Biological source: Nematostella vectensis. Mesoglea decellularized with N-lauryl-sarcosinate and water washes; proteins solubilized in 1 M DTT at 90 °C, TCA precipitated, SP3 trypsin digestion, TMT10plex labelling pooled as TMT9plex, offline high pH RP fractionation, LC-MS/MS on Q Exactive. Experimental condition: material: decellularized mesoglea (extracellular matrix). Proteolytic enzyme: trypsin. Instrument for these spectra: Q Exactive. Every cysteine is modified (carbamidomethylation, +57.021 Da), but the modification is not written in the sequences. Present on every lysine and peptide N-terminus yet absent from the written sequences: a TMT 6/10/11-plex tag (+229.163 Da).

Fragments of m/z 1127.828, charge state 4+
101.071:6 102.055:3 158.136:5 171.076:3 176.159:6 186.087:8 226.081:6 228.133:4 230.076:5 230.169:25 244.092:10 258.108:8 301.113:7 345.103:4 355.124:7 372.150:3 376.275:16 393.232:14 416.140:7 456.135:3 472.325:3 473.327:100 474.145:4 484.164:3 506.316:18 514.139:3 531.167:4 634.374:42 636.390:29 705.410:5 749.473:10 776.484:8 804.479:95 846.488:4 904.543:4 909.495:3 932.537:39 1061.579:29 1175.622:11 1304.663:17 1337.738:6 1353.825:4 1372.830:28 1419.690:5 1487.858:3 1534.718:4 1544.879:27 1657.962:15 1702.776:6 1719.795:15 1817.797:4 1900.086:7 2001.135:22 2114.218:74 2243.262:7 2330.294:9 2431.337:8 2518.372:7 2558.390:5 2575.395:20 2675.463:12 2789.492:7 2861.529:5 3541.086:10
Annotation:
376.275 y_1 +K
473.327 y_2 +P
636.390 y_3 +Y
749.473 y_4 +L
1372.830 y_7 +KEH
1487.858 y_8 +D
1544.879 y_9 +G
1657.962 y_10 +L
1900.086 y_12 +EL
2001.135 y_13 +T
2114.218 y_14 +I
2243.262 y_15 +E
2330.294 y_16 +S
2431.337 y_17 +T
2518.372 y_18 +S
2575.395 y_19 +G
1337.738 y_20(2+) +V
2789.492 y_21 +D
393.232 b_1 +Y
506.316 b_2 +L
634.374 b_3 +Q
705.410 b_4 +A
804.479 b_5 +V
932.537 b_6 +Q
1061.579 b_7 +E
1175.622 b_8 +N
1304.663 b_9 +E
1419.690 b_10 +D
1534.718 b_11 +D
1719.795 b_13 +NA
1702.776 b_13-17
1817.797 b_14-17
776.484 a_5
904.543 a_6
186.087 internal NA
226.081 internal EN-18
228.133 internal VQ
230.076 internal DN
244.092 internal EN
258.108 internal QE
301.113 internal DNA
345.103 internal DDN
372.150 internal QEN
416.140 internal DDNA
474.145 internal NEDD
101.071 immonium Q
102.055 immonium E
230.169 tag ion
Peptide matches:
1. YLQAVQENEDDNADVGSTSEITELLGDKEHLYPK (confident)
Molecular formula: C188[13C]12H314N45[15N]3O69
Monoisotopic mass: 4507.2851 Da
Bond coverage: 29 of 33
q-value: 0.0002
Taxon: Nematostella vectensis
Precursor neutral mass: 4507.283 Da
Residues the ladder does not order: N12-A13, E23-L24, K28-H30